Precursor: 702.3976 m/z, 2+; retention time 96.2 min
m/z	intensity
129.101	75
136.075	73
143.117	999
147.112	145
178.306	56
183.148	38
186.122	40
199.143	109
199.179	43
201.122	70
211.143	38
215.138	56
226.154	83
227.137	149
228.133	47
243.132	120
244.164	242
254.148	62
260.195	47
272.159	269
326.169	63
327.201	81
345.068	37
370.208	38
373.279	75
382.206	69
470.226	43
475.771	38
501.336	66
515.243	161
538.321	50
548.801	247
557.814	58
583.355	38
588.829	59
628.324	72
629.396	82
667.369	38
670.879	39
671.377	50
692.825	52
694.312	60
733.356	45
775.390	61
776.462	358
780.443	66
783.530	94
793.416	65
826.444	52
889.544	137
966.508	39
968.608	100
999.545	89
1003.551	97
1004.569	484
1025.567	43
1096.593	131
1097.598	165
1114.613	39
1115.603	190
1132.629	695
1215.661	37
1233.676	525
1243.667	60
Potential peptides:
1) (cam)-ITQDIFQQLLK (75%)
Observed mass: 1402.781 Da
Explained peaks: 147.112 y1; 260.195 y2; 373.279 y3; 501.336 y4; 629.396 y5; 776.462 y6; 889.544 y7; 1004.569 y8; 1132.629 y9; 1233.676 y10; 272.159 b2; 515.243 b4; 628.324 b5; 775.390 b6; 129.101 y1-H2O; 1114.613 y9-H2O; 1115.603 y9-NH3; 557.814 y9-H2O(2+); 1215.661 y10-H2O; 254.148 b2-H2O; 382.206 b3-H2O; 143.117 a1; 244.164 a2; 370.208 internal QQL

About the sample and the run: Taxonomy: Homo sapiens. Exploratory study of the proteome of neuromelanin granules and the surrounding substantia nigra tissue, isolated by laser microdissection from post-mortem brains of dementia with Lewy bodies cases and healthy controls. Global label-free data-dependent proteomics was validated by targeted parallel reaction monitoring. Protease used: trypsin. The mass spectrometer used was Orbitrap Fusion Lumos, with HCD as the fragmentation method.